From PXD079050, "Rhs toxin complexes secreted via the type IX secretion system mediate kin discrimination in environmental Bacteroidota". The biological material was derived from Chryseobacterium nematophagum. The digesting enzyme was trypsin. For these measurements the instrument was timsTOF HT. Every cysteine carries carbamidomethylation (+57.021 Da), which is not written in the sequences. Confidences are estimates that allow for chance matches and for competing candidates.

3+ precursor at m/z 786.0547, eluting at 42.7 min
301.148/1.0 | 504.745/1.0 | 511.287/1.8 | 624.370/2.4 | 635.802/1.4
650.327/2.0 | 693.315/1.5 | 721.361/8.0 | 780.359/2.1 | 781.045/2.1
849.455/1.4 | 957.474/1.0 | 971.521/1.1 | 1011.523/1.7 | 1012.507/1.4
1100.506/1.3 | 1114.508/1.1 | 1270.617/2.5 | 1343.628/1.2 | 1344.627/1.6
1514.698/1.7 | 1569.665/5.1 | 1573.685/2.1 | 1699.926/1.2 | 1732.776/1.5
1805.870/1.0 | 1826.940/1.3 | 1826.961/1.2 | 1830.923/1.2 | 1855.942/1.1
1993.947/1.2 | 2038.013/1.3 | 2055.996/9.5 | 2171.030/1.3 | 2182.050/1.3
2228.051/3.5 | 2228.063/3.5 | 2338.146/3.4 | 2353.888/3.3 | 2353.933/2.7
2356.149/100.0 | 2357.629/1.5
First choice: KGDPIIFAEDEEYKAVNFDR (high)
Modifications: none
Molecular formula: C106H158N26O35
Precursor mass error: +1.7 ppm
Matched intensity: 79%
Cleavages seen: 14 of 19
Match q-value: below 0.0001
Fragment matches: 301.148 (b3); 511.287 (b5); 624.370 (b6); 635.802 (y10²⁺); 650.327 (y5); 693.315 (y11²⁺); 721.361 (y6); 849.455 (y7); 971.521 (b9); 1012.507 (y8); 1114.508 (y19²⁺); 1270.617 (y10); 1344.627 (b12); 1514.698 (y12); 1732.776 (y14); 1805.870 (b16); 2038.013 (y17-H2O); 2055.996 (y17); 2171.030 (y18); 2182.050 (b19); 2228.051 (y19); 2356.149 (prec)